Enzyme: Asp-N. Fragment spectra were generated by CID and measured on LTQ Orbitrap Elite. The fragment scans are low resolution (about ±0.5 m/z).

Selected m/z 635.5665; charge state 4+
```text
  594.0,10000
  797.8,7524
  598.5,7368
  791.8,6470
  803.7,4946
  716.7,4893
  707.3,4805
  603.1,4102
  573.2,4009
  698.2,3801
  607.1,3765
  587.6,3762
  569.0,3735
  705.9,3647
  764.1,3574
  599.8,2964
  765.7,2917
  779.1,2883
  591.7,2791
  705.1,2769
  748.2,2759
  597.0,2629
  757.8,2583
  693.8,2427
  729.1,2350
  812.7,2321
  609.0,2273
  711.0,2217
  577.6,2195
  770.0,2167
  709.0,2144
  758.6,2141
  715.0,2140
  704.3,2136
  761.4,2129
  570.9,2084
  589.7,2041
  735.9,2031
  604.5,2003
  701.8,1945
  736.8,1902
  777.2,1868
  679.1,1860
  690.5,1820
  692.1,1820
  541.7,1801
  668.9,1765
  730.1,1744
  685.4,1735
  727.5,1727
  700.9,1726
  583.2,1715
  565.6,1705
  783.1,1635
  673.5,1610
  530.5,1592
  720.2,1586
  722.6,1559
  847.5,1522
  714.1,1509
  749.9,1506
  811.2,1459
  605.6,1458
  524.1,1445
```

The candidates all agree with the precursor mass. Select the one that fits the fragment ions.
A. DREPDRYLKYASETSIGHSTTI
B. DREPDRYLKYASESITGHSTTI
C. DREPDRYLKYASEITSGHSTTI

Option B. Ion matches (b and y): 12 for A, 14 for B and 11 for C.

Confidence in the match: firm
Peak assignments:
707.3 b18^3